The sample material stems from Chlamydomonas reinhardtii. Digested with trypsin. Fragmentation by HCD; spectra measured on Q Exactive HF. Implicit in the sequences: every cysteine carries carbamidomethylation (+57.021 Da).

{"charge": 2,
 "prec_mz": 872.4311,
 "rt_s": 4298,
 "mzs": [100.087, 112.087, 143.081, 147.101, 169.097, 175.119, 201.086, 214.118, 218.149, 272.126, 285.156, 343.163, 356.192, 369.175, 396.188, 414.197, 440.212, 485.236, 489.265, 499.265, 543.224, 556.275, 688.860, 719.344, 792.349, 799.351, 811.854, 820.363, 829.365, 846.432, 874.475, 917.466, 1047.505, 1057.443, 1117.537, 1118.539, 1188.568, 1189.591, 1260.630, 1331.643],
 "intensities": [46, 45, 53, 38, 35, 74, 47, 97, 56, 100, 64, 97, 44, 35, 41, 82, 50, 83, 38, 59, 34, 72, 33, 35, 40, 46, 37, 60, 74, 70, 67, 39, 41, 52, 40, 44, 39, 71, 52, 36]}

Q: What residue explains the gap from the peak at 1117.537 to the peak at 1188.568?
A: Between the peaks lies a gap of 71.031, matching alanine (A), for which the residue mass is 71.037.

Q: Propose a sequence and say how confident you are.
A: AAAEAAAAAESQAAAAAEAK
Estimated confidence: firm
Lower-ranked matches: none

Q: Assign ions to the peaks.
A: 218.149 -> y2, 489.265 -> y5, 917.466 -> y10, 1117.537 -> y12, 1188.568 -> y13, 143.081 -> b2, 214.118 -> b3, 343.163 -> b4, 414.197 -> b5, 485.236 -> b6, 556.275 -> b7, 396.188 -> b5-H2O, 272.126 -> internal-AAE, 285.156 -> internal-AAAA, 1118.539 -> y12 13C